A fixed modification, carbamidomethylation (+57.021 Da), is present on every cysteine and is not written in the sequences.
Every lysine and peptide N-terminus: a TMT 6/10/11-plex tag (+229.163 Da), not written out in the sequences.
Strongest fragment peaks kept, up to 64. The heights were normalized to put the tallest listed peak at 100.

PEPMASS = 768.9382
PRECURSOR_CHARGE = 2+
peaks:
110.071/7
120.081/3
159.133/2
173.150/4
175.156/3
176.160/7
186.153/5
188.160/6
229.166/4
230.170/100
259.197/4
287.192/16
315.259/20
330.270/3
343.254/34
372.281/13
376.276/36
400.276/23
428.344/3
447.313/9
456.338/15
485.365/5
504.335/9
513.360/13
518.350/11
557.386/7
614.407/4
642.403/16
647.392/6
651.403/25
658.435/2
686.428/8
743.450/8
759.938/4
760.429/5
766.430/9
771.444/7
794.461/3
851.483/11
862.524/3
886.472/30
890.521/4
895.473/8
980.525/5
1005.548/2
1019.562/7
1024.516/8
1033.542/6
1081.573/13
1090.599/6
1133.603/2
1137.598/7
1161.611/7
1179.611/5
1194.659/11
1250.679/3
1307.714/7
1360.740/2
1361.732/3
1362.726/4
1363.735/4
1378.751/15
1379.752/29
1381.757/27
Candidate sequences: {"GLLEEDFQK": "confident"}
Mods: only the fixed ones
Calculated monoisotopic mass: 1535.8601 Da
Explained intensity: 53%
Bond coverage: 8 of 8
Measured neutral mass: 1535.862 Da
Order not fixed by the main ion series: none
Ions assigned: 120.081 immonium F; 230.170 cleaved tag; 259.197 a1+; 287.192 b1+; 372.281 a2+; 376.276 y1+; 400.276 b2+; 485.365 a3+; 504.335 y2+; 513.360 b3+; 614.407 a4+; 642.403 b4+; 651.403 y3+; 743.450 a5+; 759.938 precursor-H2O++; 760.429 precursor-NH3++; 766.430 y4+; 771.444 b5+; 886.472 b6+; 895.473 y5+; 1005.548 a7+; 1024.516 y6+; 1033.542 b7+; 1137.598 y7+; 1250.679 y8+

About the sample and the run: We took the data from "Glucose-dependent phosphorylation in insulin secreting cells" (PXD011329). Taxonomy: Rattus norvegicus. Recorded for this sample: strain: INS-1E; material: cell lysate; medium: Krebs-Ringer bicarbonate HEPES buffer; multiplexed conditions: high glucose 16.7 mM and low glucose 2.5 mM at 5, 30 and 60 min. Proteolysis: trypsin. Data acquired on LTQ Orbitrap Elite.